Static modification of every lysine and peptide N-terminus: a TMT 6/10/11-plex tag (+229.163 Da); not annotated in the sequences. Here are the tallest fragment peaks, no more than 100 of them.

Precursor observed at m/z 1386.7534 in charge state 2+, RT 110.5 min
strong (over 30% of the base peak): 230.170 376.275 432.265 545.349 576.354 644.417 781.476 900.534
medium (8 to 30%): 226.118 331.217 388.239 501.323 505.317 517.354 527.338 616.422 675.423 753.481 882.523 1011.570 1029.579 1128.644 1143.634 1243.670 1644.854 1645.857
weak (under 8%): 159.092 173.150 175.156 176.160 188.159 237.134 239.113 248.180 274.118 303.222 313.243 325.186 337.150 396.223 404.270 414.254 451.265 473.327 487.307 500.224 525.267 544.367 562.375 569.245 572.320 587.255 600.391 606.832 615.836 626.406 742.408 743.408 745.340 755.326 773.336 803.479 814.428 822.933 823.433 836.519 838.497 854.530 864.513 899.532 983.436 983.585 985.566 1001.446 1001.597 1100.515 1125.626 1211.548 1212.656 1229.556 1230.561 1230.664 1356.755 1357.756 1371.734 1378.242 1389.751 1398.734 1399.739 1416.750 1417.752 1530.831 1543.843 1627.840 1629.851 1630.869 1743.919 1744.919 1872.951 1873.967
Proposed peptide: TTLVHTFNSWLDVEPQVAEK, probability 99%
Mods: only the fixed ones; Intensity explained: 84%; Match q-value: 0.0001; Protein's organism: Drosophila melanogaster; Stretches of unproven order: F7-N8
Identified fragments: 159.092 imm W, 226.118 int PQ, 230.170 tag ion, 237.134 int VH, 239.113 int HT, 274.118 int SW, 303.222 a1, 325.186 int PQV, 331.217 b1, 376.275 y1, 396.223 int PQVA, 404.270 a2, 414.254 b2-H2O, 432.265 b2, 451.265 int TLVH, 487.307 y2-H2O, 500.224 int HTFN, 505.317 y2, 517.354 a3, 525.267 int PQVAE, 527.338 b3-H2O, 545.349 b3, 576.354 y3, 616.422 a4, 626.406 b4-H2O, 644.417 b4, 675.423 y4, 753.481 a5, 781.476 b5, 803.479 y5, 822.933 b12++, 823.433 b12++ 13C, 854.530 a6, 864.513 b6-H2O, 882.523 b6, 900.534 y6, 1125.626 b8-H2O, 1128.644 y8, 1143.634 b8, 1212.656 b9-H2O, 1230.664 b9, 1243.670 y9, 1356.755 y10, 1357.756 y10 13C, 1378.242 parent-NH3++, 1398.734 b10-H2O, 1399.739 b10-H2O 13C, 1416.750 b10, 1417.752 b10 13C, 1627.840 b12-NH3, 1629.851 y12, 1644.854 b12, 1645.857 b12 13C, 1743.919 b13, 1744.919 b13 13C, 1872.951 b14, 1873.967 b14 13C

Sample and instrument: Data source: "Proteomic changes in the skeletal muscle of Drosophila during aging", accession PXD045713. Sample species: Drosophila melanogaster. Peptides were generated by digestion with trypsin. Spectra from Orbitrap Fusion, fragmentation method HCD.